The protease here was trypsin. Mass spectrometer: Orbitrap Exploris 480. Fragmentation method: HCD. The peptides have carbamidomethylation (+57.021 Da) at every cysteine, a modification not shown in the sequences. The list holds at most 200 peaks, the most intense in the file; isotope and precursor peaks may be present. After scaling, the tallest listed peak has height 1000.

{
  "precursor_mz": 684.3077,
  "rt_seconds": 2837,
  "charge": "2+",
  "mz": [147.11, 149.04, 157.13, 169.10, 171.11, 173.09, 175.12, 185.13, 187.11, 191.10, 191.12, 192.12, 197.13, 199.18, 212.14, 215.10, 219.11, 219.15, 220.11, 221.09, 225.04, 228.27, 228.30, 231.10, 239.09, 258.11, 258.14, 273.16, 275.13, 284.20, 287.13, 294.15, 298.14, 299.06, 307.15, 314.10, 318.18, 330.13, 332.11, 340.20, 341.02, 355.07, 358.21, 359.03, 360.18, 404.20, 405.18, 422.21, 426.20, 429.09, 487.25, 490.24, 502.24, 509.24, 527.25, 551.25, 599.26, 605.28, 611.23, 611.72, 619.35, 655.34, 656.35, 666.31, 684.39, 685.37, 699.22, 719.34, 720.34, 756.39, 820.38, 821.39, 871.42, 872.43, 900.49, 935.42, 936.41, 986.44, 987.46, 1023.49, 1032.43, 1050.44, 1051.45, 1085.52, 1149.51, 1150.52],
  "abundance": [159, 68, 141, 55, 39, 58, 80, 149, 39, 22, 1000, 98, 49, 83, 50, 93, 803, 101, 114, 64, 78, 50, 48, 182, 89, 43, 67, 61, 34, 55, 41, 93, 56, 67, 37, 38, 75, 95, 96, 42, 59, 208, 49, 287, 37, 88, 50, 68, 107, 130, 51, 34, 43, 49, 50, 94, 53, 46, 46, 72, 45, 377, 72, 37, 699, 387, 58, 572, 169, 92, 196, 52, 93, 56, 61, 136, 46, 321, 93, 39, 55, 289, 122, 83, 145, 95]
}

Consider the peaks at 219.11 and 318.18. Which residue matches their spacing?
It works out to 99.07, which fits valine (V) (residue mass 99.07).

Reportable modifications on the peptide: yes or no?
Yes, oxidation on M11.

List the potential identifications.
{"AFVDDTPAEQM[+15.9949]K": "90%"}

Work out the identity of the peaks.
191.12 is a2, 219.11 is b2, 719.34 is y6, 655.34 is y6-CH4SO, 986.44 is y9-CH4SO, 1050.44 is y9, 820.38 is y7, 720.34 is y6 isotope, 147.11 is y1, 1149.51 is y10, 935.42 is y8, 1051.45 is y9 isotope, 220.11 is b2 isotope, 426.20 is int(PAEQ), 192.12 is a2 isotope, 332.11 is int(DDT), 1150.52 is y10 isotope, 330.13 is int(VDD), 551.25 is y4, 294.15 is y2, 871.42 is y8-CH4SO, 215.10 is int(VD), 756.39 is y7-CH4SO, 404.20 is y3-H2O, 1085.52 is y10-CH4SO, 318.18 is b3, 656.35 is y6-CH4SO isotope, 422.21 is y3, 298.14 is int(PAE), 1032.43 is y9-H2O, 169.10 is int(PA), 821.39 is y7 isotope, 487.25 is y4-CH4SO, 405.18 is y3-NH3, 358.21 is y3-CH4SO, 936.41 is y8 isotope, 258.11 is int(EQ), 187.11 is int(VD-CO), 314.10 is int(DDT-H2O), 360.18 is y6(2+)